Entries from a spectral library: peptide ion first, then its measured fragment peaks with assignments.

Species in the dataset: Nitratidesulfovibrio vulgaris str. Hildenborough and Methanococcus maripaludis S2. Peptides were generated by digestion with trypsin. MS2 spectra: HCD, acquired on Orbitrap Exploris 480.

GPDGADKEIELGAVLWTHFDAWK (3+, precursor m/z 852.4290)
101.072,22; 102.056,17 imm. E; 104.053,29;
110.072,36 imm. H; 120.082,61 imm. F; 127.087,17 a2;
129.103,100 y1-H2O; 130.087,21 y1-NH3; 136.076,42;
143.119,16 internal-LG-CO; 147.114,48 y1; 157.135,24;
159.092,49 imm. W; 169.098,18; 171.114,21 internal-LG;
173.130,16; 175.120,32; 185.130,21;
186.124,55; 199.183,19; 201.124,26;
214.120,24; 215.141,16 internal-EI-CO; 243.137,16 internal-EI;
260.107,22; 333.193,24 y2; 404.232,17 y3;
545.760,31 y8²⁺; 563.279,17 b11²⁺; 591.790,23 b12²⁺;
602.307,34 y9²⁺; 627.308,58 b13²⁺; 659.319,25;
666.330,30 y5; 676.845,19 b14²⁺; 803.395,49 y6;
834.411,21; 843.452,24; 843.942,19;
846.429,29 precursor-H2O³⁺; 904.433,67 y7; 905.449,23;
922.476,22; 936.487,17 b18-H2O²⁺; 981.498,22;
1012.480,34 b10; 1025.502,20; 1026.528,18;
1057.509,19; 1069.566,49; 1076.541,19 b20²⁺;
1090.512,94 y8; 1112.047,18 b21²⁺; 1116.625,17;
1125.560,31 b11; 1144.544,17; 1182.580,18 b12;
1197.619,27; 1203.601,70 y9; 1253.611,48 b13;
1298.672,21; 1302.677,23 y10; 1352.697,33 b14;
1465.779,17 b15
Confidence: firm

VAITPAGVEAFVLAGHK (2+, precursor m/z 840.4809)
110.072,2 imm. H; 120.081,3 imm. F; 129.103,7 y1-H2O;
141.103,2 internal-PA-CO; 143.119,5 a2; 143.975,3;
147.113,2 y1; 169.097,4 internal-PA; 171.113,16 b2;
185.129,2 internal-AI; 187.144,4 internal-IT-CO; 197.129,3 internal-IT-H2O;
199.109,2 internal-TP; 200.140,2; 215.139,14 internal-IT;
226.119,4 internal-PAG; 228.135,2 internal-AGV; 239.177,7;
243.136,2; 268.167,4 internal-AIT-H2O; 272.163,4;
284.199,19 b3; 286.177,8 internal-AIT; 297.193,6;
325.188,6 internal-PAGV; 340.226,2; 341.187,5;
356.219,2; 357.251,4 a4; 367.236,8 b4-H2O;
385.246,28 b4; 412.231,7 y4; 426.237,3;
454.231,5 internal-PAGVE; 525.324,8; 564.319,3 y11²⁺;
599.833,3 y12²⁺; 624.386,5 y6; 639.355,3 y13-H2O²⁺;
648.361,67 y13²⁺; 672.337,3; 676.382,4;
689.878,3 y14-H2O²⁺; 698.884,30 y14²⁺; 746.419,2 y15-H2O²⁺;
771.444,11; 831.470,4 precursor-H2O²⁺; 842.491,12 y8;
884.490,2; 953.520,2 y9-H2O; 955.535,3;
971.532,26 y9; 1012.551,2; 1048.542,2;
1070.603,8 y10; 1127.626,22 y11; 1149.609,5;
1167.615,3; 1198.660,13 y12; 1211.627,2;
1277.698,4 y13-H2O; 1295.713,100 y13; 1396.759,14;
1509.851,2 y15
Confidence: firm